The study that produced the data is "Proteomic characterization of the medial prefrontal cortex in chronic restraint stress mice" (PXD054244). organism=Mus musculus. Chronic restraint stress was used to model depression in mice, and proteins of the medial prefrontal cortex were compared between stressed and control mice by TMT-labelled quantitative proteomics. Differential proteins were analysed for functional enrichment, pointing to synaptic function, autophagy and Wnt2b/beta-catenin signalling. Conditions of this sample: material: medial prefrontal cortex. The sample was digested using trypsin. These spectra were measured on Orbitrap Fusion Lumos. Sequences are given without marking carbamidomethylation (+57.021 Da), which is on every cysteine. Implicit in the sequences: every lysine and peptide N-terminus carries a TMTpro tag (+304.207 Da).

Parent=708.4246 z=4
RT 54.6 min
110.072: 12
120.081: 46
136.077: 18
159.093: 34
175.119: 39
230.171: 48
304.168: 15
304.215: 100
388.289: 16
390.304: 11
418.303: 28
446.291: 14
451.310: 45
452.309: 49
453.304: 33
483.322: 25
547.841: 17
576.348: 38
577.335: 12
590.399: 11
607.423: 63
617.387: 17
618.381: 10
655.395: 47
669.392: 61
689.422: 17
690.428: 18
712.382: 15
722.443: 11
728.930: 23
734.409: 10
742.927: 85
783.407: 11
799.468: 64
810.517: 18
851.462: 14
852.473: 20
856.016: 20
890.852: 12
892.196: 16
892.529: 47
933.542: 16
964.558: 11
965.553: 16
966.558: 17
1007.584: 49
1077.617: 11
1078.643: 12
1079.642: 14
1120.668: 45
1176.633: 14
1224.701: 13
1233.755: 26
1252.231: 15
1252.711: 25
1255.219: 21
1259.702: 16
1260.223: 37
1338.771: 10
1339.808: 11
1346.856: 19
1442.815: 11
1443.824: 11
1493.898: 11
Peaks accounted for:
- 175.119: y1
- 607.423: y2
- 304.215: y2++
- 722.443: y3
- 1007.584: y6
- 1120.668: y7
- 1233.755: y8
- 617.387: y8++
- 1493.898: y10
- 933.542: y13++
- 418.303: b1
- 483.322: b3++
- 547.841: b4++
- 576.348: b5++
- 669.392: b6++
- 742.927: b7++
- 799.468: b8++
- 856.016: b9++
- 590.399: y2-NH3
- 734.409: b7-NH3++
- 390.304: a1
- 120.081: immonium F
- 159.093: immonium W
Proposed peptide: LKDEGWFLILGEVDKR (0.99)
Mods: only the fixed ones | Elemental formula: C113[13C]21H215N25[15N]6O34 | Monoisotopic mass: 2829.6574 Da | Explained intensity: 51% | Bond coverage: 12 of 15 | Stretches of unproven order: K2-D3, G11-V13